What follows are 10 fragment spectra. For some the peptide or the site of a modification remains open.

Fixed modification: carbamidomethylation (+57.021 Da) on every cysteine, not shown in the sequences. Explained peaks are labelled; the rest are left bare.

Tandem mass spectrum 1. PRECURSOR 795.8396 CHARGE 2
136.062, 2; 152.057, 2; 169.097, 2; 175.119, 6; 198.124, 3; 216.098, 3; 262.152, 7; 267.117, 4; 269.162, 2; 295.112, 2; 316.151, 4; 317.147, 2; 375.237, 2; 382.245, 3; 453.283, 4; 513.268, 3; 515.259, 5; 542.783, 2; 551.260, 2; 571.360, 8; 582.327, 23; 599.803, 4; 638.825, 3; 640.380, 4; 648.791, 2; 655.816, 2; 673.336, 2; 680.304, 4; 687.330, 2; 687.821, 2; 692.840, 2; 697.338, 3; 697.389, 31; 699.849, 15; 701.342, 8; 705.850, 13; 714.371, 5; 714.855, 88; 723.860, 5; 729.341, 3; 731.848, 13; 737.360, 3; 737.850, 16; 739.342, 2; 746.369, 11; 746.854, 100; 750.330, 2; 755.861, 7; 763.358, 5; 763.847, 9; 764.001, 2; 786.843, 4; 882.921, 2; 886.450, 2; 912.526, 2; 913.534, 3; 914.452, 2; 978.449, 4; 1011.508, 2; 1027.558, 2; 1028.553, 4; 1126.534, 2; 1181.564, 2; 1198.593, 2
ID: no confident match

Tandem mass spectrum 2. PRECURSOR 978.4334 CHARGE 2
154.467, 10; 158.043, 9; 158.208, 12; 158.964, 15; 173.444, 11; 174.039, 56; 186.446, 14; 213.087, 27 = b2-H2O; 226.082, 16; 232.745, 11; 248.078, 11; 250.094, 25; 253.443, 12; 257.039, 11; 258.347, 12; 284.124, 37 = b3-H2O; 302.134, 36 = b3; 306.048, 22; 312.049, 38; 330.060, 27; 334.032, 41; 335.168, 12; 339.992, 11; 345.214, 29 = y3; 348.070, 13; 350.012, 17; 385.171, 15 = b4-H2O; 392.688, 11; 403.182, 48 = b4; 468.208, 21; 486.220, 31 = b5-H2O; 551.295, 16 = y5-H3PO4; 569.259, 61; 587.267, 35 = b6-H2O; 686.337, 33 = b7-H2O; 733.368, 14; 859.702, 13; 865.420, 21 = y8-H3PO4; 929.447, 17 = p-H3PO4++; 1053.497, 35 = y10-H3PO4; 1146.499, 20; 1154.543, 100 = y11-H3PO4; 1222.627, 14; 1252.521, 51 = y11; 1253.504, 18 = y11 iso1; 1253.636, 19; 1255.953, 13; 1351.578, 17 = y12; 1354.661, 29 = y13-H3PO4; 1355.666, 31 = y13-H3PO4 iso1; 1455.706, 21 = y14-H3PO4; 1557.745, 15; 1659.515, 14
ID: [Acetyl]-STATTTVTTSDQAS[Phospho]HPTK - 0.98
Modifications: acetylation on the N-terminus and phosphorylation on S14 | Bond coverage: 5 of 17

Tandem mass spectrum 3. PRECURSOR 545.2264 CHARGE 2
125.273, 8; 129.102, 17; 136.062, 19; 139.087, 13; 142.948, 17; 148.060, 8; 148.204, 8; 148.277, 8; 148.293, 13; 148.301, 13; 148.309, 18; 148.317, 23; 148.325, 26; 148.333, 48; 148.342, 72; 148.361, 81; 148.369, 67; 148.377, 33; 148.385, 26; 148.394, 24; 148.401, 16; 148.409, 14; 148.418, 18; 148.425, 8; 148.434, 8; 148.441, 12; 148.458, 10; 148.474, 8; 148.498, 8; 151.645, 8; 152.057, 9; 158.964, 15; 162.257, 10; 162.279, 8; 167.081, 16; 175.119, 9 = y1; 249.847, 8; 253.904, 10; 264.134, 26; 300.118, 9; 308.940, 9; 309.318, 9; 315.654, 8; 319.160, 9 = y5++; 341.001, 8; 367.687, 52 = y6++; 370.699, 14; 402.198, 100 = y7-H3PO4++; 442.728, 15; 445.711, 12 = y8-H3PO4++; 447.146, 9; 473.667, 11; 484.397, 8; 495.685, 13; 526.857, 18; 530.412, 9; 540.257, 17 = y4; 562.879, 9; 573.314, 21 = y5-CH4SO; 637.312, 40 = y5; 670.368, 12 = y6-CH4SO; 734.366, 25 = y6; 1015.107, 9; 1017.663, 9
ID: TSS[Phospho]PPM[Oxidation]FAR - 0.85 / TS[Phospho]SPPM[Oxidation]FAR - 0.10
Same sequence; the site is what is uncertain.
Modifications: phosphorylation on S3 and oxidation on M6 | Bond coverage: 4 of 8

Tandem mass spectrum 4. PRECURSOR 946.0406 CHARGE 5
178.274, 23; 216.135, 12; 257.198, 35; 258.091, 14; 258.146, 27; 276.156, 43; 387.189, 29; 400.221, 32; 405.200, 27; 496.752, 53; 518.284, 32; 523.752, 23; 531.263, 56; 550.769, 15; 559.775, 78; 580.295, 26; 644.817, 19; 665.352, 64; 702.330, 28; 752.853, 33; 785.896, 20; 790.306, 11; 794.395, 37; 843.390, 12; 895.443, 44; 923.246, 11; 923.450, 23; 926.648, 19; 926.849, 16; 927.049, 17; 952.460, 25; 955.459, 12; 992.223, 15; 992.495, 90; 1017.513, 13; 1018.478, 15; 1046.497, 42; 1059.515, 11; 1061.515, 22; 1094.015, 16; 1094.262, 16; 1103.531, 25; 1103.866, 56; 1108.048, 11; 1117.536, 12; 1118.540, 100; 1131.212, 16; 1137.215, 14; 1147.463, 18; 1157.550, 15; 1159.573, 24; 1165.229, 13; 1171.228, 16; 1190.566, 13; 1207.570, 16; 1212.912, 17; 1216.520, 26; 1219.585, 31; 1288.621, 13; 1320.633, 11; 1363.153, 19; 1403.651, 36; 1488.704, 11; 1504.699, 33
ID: no peptide assigned

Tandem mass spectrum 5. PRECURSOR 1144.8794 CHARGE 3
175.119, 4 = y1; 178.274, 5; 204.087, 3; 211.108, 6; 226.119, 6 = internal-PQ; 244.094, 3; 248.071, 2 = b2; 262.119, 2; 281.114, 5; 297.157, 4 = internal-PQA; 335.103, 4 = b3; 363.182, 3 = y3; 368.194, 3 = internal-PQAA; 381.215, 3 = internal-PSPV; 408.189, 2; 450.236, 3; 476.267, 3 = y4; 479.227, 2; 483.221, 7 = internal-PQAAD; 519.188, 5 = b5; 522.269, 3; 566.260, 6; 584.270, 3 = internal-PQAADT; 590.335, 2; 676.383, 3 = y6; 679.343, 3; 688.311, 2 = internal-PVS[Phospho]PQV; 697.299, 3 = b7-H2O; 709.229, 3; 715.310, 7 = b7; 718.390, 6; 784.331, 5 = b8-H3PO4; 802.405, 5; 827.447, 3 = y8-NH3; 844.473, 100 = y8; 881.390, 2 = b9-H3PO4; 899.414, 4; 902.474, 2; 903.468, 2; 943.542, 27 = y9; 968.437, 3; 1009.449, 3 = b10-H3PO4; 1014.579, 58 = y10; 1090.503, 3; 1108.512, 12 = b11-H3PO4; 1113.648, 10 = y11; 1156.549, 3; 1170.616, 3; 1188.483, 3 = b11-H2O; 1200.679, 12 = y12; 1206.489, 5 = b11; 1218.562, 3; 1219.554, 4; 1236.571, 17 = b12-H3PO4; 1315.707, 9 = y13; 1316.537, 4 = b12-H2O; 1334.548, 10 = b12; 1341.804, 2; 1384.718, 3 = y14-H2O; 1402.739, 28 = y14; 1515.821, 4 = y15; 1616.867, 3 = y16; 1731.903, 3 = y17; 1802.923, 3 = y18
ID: SCSPSPVS[Phospho]PQVQPQAADTISDSVAVPASLLGMR - 0.98
Modifications: phosphorylation on S8 | Bond coverage: 21 of 32

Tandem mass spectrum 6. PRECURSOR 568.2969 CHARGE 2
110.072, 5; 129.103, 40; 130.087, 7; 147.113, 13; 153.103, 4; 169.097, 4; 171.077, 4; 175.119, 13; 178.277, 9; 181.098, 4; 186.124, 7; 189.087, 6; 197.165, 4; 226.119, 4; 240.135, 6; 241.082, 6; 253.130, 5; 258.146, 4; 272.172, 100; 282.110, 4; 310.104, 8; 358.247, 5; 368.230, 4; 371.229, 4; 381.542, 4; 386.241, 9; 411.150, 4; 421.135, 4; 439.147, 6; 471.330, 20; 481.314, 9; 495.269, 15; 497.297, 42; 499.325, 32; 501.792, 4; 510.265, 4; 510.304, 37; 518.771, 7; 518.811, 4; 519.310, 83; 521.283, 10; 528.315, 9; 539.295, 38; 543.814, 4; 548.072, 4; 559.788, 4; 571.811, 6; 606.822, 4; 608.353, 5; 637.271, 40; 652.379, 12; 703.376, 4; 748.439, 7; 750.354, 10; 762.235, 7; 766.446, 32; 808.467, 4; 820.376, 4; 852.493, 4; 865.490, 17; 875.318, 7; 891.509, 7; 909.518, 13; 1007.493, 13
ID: no reliable match

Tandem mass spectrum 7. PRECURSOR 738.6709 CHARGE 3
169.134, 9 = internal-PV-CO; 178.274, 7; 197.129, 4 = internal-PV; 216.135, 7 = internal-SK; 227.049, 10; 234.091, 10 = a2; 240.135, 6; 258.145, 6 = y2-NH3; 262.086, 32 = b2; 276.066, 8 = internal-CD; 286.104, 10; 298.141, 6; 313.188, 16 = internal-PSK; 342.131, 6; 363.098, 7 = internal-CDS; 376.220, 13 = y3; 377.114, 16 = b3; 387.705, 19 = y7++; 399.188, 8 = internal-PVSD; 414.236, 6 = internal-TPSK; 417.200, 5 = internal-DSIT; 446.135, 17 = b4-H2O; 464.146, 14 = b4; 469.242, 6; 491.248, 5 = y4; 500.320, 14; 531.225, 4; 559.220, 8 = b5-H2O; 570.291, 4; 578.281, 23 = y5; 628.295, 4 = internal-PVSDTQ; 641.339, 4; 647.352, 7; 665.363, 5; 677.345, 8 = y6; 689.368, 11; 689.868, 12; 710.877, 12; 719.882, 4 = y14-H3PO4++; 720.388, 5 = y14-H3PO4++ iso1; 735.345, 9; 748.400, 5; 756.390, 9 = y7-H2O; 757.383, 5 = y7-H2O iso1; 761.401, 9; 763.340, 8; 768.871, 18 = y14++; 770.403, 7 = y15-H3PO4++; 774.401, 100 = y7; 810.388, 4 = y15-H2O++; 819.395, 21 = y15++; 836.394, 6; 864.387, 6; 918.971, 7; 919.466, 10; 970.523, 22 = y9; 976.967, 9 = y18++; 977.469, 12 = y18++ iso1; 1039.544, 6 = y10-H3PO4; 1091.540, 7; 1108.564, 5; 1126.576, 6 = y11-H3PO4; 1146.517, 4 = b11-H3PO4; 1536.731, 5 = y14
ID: TCDSITPSKSS[Phospho]PVPVSDTQK - 0.85 / TCDSITPSKS[Phospho]SPVPVSDTQK - 0.10
Same sequence; the site is what is uncertain.
Modifications: phosphorylation on S11 | Bond coverage: 11 of 19

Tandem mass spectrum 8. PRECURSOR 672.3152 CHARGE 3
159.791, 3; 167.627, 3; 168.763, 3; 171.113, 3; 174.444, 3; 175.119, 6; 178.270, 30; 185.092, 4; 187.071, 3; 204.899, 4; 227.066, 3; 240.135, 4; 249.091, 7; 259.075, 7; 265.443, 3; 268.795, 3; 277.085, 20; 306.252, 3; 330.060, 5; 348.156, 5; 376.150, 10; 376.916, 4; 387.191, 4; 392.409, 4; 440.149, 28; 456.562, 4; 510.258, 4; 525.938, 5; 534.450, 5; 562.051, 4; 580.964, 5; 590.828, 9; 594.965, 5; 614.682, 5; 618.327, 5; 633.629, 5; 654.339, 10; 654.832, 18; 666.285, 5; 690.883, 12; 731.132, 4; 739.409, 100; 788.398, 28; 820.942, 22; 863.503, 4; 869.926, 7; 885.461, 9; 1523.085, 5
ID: none found

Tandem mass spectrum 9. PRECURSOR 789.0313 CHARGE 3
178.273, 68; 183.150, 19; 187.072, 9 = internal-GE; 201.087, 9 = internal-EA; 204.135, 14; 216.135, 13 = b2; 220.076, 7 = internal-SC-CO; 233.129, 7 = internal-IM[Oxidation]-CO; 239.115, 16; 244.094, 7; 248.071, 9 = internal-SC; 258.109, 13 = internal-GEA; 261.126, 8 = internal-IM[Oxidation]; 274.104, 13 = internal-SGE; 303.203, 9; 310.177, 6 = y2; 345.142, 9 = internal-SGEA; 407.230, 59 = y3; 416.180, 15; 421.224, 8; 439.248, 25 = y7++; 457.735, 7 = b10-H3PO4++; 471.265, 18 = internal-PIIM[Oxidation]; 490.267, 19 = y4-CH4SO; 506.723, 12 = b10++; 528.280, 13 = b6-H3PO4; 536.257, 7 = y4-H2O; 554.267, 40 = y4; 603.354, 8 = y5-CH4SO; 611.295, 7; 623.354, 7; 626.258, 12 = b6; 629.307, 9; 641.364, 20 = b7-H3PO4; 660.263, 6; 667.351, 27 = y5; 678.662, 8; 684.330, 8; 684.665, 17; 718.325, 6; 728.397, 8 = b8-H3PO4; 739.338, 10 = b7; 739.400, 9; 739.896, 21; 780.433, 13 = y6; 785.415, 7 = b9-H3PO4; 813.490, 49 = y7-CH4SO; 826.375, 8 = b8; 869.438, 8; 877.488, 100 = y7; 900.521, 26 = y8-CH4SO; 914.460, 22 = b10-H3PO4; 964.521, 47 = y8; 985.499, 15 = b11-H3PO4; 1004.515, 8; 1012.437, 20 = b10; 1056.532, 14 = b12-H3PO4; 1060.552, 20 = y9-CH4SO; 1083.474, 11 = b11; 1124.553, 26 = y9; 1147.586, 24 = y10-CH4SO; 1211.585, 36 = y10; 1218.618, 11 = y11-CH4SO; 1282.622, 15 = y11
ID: SKS[Phospho]TAALSGEAASCSPIIM[Oxidation]PYK - 0.65 / SKST[Phospho]AALSGEAASCSPIIM[Oxidation]PYK - 0.30
Same sequence; the site is what is uncertain.

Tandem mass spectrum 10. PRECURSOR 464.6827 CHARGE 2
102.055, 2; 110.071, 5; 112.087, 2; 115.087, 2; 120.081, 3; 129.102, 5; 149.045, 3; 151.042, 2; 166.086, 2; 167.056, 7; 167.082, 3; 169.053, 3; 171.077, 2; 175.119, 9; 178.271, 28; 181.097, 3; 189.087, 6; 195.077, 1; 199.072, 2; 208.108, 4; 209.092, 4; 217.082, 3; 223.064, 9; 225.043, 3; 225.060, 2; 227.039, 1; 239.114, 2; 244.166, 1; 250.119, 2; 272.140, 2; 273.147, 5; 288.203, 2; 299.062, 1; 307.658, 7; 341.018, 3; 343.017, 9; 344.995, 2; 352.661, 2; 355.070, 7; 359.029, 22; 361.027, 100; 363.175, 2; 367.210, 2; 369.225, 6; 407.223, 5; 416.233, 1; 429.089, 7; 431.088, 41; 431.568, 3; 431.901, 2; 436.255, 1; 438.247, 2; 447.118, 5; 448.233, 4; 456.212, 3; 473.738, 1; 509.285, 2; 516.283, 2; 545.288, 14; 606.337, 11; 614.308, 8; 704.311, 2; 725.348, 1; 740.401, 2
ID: no peptide assigned

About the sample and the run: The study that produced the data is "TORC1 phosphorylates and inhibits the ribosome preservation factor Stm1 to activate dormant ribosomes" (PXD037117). Species in the dataset: Saccharomyces cerevisiae and Homo sapiens. MS instrument: Orbitrap Fusion Lumos.